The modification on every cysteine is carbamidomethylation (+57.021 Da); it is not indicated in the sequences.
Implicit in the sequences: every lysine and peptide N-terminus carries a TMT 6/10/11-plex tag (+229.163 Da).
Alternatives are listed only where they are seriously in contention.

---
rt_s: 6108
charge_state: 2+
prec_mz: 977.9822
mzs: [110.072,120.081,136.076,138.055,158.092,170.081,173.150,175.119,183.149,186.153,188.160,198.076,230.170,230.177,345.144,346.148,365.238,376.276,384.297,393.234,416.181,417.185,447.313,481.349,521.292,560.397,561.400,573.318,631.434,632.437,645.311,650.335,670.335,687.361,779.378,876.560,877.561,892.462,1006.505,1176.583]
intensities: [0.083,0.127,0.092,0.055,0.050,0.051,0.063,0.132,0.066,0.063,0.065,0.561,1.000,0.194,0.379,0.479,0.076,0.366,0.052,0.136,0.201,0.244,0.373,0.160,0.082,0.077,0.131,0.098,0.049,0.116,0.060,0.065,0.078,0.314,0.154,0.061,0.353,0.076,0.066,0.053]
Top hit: YQEELNFDNPLGMR
ID confidence: 99%
PTMs: only the fixed ones; Precursor mass error: +2.1 ppm; Intensity explained: 38%; Protein: Ubiquitin carboxyl-terminal hydrolase 15 (USP15, Q9Y4E8); Location: 322-335; Species: Homo sapiens; Observed mass: 1953.950 Da; Order not shown by the fragments: F7-D8, P10-M13
What each peak is: 120.081 imm F, 136.076 imm Y, 158.092 y1-NH3, 175.119 y1, 230.170 whole tag, 365.238 a1, 393.234 b1, 521.292 b2, 573.318 y5, 650.335 b3, 670.335 y6-NH3, 687.361 y6, 779.378 b4, 892.462 b5, 1006.505 b6, 1176.583 y10

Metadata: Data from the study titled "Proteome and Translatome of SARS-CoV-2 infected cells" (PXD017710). Organism: Homo sapiens. The sample: run type: fraction series; material: cells; fraction: 3. Protease: trypsin. Instrument: Q Exactive HF, HCD.